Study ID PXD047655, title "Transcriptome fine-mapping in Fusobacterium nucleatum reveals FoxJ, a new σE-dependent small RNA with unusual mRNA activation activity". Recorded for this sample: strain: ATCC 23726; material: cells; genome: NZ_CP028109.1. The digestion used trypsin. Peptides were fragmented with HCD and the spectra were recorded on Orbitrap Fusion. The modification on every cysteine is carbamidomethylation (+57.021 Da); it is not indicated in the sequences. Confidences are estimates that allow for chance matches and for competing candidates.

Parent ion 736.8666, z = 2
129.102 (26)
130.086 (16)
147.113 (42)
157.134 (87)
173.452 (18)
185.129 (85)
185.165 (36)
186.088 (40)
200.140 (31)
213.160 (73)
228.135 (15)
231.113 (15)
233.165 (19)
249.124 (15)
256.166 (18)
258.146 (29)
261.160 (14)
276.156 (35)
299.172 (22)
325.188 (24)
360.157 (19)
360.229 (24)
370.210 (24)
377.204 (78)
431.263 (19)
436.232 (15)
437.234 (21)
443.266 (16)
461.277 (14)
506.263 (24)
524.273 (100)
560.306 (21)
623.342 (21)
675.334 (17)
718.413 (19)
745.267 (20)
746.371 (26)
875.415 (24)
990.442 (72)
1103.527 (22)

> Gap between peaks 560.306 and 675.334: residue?
The observed gap, 115.028, agrees with the residue mass of asparagine (N) with deamidation, 115.027.

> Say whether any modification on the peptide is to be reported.
Yes. Modification(s): deamidation on N9.

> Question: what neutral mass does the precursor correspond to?
1471.719 Da. Working: subtract the proton mass 1.00728 from the m/z, then multiply by 2.

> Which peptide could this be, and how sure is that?
ALANIDEAN[Deamidated]ENAVK
Assignment confidence: almost certain, 99%
Could also be: n/a

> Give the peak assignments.
129.102 y1-H2O
130.086 y1-NH3
147.113 y1
157.134 a2
185.129 b2
256.166 b3
299.172 int(LAN)
370.210 b4
431.263 y4
560.306 y5
675.334 y6
746.371 y7
875.415 y8
990.442 y9
1103.527 y10

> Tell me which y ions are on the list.
y1, y4, y5, y6, y7, y8, y9 and y10.

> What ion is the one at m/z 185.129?
The peak at m/z 185.129 belongs to b2, i.e. the first 2 residues (AL), charge 1+.

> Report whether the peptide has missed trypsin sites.
No missed sites.

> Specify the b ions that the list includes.
b2, b3 and b4.